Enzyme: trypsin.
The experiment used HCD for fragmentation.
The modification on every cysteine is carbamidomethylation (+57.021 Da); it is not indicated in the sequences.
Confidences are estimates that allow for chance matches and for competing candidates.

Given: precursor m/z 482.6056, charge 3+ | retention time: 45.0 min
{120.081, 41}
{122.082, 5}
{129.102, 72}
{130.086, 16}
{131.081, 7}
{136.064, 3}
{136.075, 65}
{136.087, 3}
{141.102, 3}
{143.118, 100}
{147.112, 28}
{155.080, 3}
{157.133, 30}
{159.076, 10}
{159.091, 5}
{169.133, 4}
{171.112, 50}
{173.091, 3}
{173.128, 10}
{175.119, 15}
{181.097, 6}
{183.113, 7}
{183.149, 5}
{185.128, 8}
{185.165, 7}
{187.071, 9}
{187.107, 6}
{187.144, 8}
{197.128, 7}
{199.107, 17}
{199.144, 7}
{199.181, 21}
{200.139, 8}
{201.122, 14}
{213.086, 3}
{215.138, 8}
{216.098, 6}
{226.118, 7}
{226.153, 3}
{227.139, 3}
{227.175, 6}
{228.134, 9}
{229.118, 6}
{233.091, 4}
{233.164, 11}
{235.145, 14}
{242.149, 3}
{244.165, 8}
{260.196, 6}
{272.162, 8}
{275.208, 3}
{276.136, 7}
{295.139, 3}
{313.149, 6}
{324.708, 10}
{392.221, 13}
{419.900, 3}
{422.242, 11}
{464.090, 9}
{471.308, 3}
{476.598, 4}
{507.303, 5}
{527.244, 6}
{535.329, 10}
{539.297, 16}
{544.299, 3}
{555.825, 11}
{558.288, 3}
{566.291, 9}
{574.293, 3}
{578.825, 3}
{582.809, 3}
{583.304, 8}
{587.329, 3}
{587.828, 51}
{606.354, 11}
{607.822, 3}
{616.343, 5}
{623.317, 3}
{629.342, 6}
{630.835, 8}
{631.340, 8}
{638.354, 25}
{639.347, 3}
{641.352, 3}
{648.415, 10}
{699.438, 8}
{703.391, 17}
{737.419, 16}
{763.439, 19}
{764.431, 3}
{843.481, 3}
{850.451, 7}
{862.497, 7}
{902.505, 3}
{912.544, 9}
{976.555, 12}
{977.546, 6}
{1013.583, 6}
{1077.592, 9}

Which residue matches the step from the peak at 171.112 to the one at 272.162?
gap=101.050; residue=threonine (T); residue mass=101.048

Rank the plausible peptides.
GITPTNVDLIM(+15.99)KK, probability 0.99

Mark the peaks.
y(1)-H2O at 129.102, y(1)-NH3 at 130.086, a(2) at 143.118, y(1) at 147.112, b(2) at 171.112, a(3) at 244.165, b(3) at 272.162, y(2) at 275.208, internal PTN-H2O at 295.139, internal PTN at 313.149, y(5)++ at 324.708, y(10)+++ at 392.221, y(3) at 422.242, prec-H2O+++ at 476.598, y(9)-CH4SO++ at 507.303, internal PTNVD at 527.244, y(4) at 535.329, y(9)++ at 539.297, y(10)-CH4SO++ at 555.825, b(6)-H2O at 566.291, y(10)-H2O++ at 578.825, y(10)++ at 587.828, y(11)-CH4SO++ at 606.354, y(11)-H2O++ at 629.342, y(11)++ at 638.354, b(12)-H2O++ at 641.352, y(5) at 648.415, y(6)-CH4SO at 699.438, y(6) at 763.439, y(7) at 862.497, y(8)-CH4SO at 912.544, y(8) at 976.555, y(9) at 1077.592